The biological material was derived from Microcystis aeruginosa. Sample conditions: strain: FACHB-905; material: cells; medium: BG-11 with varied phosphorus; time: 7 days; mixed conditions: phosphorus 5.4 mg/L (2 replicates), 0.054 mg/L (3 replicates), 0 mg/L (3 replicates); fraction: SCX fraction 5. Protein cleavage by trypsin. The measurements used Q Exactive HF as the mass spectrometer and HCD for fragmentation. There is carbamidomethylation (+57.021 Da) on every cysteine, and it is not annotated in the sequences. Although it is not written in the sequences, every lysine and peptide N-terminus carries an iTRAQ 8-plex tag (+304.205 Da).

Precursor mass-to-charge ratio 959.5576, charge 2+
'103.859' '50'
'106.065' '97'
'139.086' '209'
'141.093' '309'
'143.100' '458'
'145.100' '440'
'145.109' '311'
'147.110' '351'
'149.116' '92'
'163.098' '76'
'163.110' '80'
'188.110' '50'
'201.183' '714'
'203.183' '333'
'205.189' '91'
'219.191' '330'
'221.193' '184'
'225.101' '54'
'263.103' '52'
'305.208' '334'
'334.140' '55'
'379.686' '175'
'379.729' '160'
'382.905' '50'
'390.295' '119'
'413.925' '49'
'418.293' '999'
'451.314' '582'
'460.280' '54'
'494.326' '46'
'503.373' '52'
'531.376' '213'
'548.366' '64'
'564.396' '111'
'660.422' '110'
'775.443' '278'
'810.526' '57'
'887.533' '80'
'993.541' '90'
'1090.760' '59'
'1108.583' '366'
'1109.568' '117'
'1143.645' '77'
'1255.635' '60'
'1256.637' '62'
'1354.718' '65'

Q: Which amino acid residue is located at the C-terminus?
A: Lysine, symbol K.

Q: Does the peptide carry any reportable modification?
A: No modification to report.

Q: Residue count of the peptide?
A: Residue count: 11.

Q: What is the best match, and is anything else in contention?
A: ILEDFADFVIK - very high

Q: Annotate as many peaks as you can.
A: 305.208: whole tag; 390.295: a1; 418.293: b1; 451.314: y1; 503.373: a2; 531.376: b2; 564.396: y2; 660.422: b3; 775.443: b4; 810.526: y4; 993.541: b6; 1108.583: b7; 1143.645: y7; 1255.635: b8; 1256.637: b8 isotope; 1354.718: b9

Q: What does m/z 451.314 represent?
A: m/z 451.314 is y1: the last residue (K), charge 1+.

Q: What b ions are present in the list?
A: b1, b2, b3, b4, b6, b7, b8 and b9.

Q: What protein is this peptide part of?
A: Heat shock protein DnaJ-like (MAE_24530, B0JHC3), residues 27 to 37.

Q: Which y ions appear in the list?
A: y1, y2, y4 and y7.